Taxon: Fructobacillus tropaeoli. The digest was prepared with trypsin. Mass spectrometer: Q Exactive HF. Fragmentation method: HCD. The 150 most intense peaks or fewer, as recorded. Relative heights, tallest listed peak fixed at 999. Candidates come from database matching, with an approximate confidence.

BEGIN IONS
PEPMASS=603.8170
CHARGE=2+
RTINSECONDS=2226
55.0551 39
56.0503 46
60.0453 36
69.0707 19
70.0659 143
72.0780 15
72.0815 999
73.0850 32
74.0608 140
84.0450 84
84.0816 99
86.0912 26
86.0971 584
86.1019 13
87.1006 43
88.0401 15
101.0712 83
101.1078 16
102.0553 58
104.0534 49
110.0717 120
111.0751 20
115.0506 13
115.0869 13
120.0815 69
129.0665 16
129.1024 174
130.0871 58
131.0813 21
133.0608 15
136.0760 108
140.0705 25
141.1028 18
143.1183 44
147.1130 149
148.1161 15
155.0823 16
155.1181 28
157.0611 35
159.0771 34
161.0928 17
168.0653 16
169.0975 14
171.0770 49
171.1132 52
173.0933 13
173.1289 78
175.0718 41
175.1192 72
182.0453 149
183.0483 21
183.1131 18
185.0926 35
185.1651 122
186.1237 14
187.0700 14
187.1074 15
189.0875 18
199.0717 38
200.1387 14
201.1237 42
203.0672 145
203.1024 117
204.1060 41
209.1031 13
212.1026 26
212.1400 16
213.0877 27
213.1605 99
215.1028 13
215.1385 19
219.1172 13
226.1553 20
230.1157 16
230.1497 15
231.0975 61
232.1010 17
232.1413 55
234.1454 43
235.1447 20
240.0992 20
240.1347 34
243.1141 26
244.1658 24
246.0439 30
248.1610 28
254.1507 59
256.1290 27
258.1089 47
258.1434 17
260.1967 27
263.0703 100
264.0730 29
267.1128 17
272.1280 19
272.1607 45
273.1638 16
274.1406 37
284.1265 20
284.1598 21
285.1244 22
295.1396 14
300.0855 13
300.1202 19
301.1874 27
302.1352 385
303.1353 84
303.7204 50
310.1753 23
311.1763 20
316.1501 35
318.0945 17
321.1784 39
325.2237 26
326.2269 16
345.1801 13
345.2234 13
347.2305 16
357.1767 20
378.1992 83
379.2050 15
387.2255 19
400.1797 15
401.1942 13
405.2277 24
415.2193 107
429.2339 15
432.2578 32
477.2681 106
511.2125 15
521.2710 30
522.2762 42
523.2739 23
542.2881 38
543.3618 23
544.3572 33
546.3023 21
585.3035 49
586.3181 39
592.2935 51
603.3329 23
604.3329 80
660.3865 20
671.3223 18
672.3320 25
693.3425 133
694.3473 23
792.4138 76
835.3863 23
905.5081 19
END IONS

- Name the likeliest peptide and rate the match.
  SDVLVTDVGSSK - 99%

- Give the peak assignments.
  * 60.0453 = a1
* 72.0815 = Imm-V
* 73.0850 = Imm-V isotope
* 74.0608 = Imm-T
* 84.0816 = Imm-K-NH3
* 86.0971 = Imm-L/I
* 87.1006 = Imm-L/I isotope
* 88.0401 = Imm-D
* 101.1078 = Imm-K
* 129.1024 = y1-H2O
* 130.0871 = y1-NH3
* 147.1130 = y1
* 148.1161 = y1 isotope
* 173.1289 = internal-VT-CO
* 175.0718 = a2
* 183.1131 = internal-VT-H2O
* 185.1651 = internal-VL-CO
* 187.1074 = internal-DV-CO
* 201.1237 = internal-VT
* 203.0672 = b2
* 213.1605 = internal-VL
* 215.1028 = internal-DV
* 234.1454 = y2
* 274.1406 = a3
* 284.1265 = b3-H2O
* 302.1352 = b3
* 303.1353 = b3 isotope
* 316.1501 = internal-VTD
* 321.1784 = y3
* 378.1992 = y4
* 379.2050 = y4 isotope
* 387.2255 = a4
* 415.2193 = b4
* 429.2339 = internal-LVTD
* 477.2681 = y5
* 592.2935 = y6
* 693.3425 = y7
* 694.3473 = y7 isotope
* 792.4138 = y8